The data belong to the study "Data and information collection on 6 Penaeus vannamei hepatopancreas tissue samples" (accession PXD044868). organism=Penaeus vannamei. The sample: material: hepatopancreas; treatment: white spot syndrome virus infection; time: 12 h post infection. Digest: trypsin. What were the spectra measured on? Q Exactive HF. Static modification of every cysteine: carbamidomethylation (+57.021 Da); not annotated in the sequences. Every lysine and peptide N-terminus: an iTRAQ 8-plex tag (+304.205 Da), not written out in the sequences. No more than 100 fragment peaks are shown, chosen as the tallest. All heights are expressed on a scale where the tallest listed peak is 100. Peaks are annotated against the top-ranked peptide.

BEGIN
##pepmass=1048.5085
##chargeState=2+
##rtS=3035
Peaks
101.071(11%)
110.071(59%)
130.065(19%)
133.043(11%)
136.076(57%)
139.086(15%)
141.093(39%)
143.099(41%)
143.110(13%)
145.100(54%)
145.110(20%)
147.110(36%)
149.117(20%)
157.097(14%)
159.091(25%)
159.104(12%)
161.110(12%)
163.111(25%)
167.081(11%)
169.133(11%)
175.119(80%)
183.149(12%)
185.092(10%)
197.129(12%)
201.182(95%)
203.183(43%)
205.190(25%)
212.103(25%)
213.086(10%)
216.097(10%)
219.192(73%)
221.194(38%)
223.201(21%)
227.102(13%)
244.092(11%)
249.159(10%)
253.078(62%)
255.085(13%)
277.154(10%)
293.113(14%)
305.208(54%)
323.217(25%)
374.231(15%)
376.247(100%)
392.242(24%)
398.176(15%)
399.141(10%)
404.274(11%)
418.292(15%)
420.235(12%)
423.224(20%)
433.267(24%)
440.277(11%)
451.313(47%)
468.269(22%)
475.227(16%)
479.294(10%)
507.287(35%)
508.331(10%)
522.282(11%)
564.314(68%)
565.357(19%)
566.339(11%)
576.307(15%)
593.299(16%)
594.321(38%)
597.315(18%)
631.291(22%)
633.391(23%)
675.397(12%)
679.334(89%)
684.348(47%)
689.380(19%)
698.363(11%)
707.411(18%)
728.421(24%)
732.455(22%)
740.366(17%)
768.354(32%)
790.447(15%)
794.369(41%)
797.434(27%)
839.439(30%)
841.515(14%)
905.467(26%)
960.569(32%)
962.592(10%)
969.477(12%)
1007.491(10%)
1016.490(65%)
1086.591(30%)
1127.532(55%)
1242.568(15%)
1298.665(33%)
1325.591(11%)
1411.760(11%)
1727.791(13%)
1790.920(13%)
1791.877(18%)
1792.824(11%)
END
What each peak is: 175.119 y1 +R, 564.314 y4 +IFE, 679.334 y5 +D, 794.369 y6 +N(deam), 1127.532 y9 +SFV, 1242.568 y10 +N(deam), 376.247 b1 +A, 507.287 b2 +M, 594.321 b3 +S, 707.411 b4 +I, 969.477 b6 +M(ox)N(deam), 1792.824 b13, 1325.591 y11-CH4SO, 576.307 b3-H2O, 790.447 b5-CH4SO, 905.467 b6-CH4SO, 479.294 a2, 566.339 a3
Plausible peptides:
  AMSIM(ox)N(deam)SFVN(deam)DIFER (highly likely)
Error: +5.5 ppm
Matched intensity: 25%
Residues the ladder does not order: S7-V9, I12-F13